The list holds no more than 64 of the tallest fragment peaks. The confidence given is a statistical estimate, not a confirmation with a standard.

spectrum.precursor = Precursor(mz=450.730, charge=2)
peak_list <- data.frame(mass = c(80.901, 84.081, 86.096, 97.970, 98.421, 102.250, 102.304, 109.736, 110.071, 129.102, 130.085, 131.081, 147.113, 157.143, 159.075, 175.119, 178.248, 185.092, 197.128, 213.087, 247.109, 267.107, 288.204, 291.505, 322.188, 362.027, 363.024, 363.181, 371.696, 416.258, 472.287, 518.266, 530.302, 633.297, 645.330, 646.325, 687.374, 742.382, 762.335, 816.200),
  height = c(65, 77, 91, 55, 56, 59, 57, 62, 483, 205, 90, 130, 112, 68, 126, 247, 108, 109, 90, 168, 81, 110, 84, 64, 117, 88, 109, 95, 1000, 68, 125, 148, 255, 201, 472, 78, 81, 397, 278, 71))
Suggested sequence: ASPDNQIR [confident, 99%]
Modifications: none | Chemical formula: C36H61N13O14 | Bonds covered: 6 of 7 | Measured neutral mass: 899.445 Da | Residues the ladder does not order: A1-S2
Assignments: 86.096 imm. L/I | 131.081 a2 | 159.075 b2 | 175.119 y1 | 185.092 int. SP | 213.087 int. PD | 288.204 y2 | 363.181 y6-NH3++ | 371.696 y6++ | 416.258 y3 | 530.302 y4 | 645.330 y5 | 742.382 y6

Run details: Conditions of this sample: organism: Saccharomyces cerevisiae. Peptides were produced with trypsin as the protease. Peptide fragmentation: HCD.